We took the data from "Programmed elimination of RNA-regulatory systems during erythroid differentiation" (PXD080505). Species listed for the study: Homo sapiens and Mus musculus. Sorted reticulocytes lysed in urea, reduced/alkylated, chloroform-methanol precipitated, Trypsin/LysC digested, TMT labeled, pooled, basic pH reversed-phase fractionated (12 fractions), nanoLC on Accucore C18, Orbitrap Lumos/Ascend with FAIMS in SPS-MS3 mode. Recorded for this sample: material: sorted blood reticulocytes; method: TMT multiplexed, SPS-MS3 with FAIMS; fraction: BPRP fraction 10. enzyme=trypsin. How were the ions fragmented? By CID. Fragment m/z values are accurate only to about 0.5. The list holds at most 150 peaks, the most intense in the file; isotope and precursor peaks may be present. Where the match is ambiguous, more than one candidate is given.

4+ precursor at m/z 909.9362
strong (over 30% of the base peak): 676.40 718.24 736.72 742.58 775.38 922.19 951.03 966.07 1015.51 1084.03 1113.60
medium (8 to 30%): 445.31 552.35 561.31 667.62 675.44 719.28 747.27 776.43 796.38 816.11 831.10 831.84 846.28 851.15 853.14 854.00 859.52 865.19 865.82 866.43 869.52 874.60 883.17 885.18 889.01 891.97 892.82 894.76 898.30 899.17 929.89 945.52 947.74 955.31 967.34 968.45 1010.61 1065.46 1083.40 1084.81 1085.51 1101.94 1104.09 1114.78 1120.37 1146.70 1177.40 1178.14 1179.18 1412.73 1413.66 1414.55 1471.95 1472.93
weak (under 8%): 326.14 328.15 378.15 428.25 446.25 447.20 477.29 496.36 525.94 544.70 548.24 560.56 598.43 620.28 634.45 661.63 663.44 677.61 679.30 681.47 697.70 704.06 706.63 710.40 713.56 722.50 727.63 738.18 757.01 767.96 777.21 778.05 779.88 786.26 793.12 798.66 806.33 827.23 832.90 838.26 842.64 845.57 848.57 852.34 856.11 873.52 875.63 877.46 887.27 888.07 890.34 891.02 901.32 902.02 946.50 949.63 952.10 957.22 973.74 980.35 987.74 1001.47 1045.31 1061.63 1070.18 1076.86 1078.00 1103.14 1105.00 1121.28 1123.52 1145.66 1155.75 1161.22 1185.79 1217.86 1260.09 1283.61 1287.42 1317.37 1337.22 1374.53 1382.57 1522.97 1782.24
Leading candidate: unassigned